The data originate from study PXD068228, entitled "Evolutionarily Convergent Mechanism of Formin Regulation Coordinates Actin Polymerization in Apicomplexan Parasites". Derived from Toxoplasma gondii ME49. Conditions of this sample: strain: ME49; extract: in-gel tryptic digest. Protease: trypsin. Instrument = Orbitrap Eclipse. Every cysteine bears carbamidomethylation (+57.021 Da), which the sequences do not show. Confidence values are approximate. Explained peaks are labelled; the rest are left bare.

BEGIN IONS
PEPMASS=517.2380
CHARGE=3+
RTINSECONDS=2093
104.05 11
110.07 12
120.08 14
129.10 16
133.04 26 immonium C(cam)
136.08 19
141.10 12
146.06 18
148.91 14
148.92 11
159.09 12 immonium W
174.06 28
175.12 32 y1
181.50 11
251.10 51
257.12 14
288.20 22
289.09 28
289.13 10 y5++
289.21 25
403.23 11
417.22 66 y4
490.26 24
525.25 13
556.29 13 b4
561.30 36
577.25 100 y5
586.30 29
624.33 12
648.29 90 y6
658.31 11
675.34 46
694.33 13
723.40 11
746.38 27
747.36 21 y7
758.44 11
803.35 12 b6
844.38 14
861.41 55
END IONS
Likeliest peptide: LWQQSCVACGANR (prob. 0.99)
Formula: C63H100N22O20S2
Precursor mass error: -0.3 ppm
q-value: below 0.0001
Organism: Toxoplasma gondii
Observed mass: 1548.692 Da